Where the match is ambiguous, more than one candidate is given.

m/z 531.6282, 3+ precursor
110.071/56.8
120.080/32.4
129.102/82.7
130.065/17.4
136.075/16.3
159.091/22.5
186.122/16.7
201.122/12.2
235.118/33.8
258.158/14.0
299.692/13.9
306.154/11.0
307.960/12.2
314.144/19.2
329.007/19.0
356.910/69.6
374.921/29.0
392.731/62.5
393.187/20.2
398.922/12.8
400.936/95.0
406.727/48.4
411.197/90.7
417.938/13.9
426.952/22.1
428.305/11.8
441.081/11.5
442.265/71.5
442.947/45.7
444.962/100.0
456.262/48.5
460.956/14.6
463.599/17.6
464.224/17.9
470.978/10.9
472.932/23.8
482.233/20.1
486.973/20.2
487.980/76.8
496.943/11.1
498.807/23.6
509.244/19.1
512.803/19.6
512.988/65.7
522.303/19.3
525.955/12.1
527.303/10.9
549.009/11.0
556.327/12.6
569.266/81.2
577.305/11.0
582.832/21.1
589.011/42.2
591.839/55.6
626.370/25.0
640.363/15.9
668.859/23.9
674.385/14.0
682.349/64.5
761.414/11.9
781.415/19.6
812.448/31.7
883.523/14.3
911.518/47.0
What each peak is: imm. H at 110.071; b3-H2O++ at 120.080; imm. W at 159.091; int GK at 186.122; int IS at 201.122; int PH at 235.118; int APH at 306.154; y3+ at 314.144; y4-H2O+ at 393.187; b7++ at 406.727; y4+ at 411.197; b8++ at 456.262; y5-H2O+ at 464.224; y5+ at 482.233; b9++ at 512.803; b5+ at 527.303; y6+ at 569.266; b11-H2O++ at 582.832; b11++ at 591.839; b6+ at 626.370; b12++ at 640.363; y12++ at 668.859; y7+ at 682.349; y14++ at 761.414; y8+ at 781.415; b7+ at 812.448; a8+ at 883.523; b8+ at 911.518
Call: AGKNRVWVISAPHAS [0.99]
PTMs: none | Elemental formula: C71H113N23O19 | Calculated mass: 1591.8583 Da | Matched intensity: 44% | Bonds covered: 10 of 14 | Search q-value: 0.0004 | Source protein: Coiled-coil domain-containing protein 80 (CCDC80, Q76M96) | Location: 146-160 | Protein's organism: Homo sapiens | Order not fixed by the main ion series: G2-K3, N4-R5, H13-S15

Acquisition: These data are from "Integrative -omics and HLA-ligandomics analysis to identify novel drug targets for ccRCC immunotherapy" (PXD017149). The specimen is from Homo sapiens. Experimental condition: material: tumor tissue; clinical group: clear cell renal cell carcinoma; extract: HLA class II peptides (Tü39 and L243 immunoprecipitation). These peptides were analyzed without prior protease digestion. Precursors were fragmented using HCD; instrument: LTQ Orbitrap.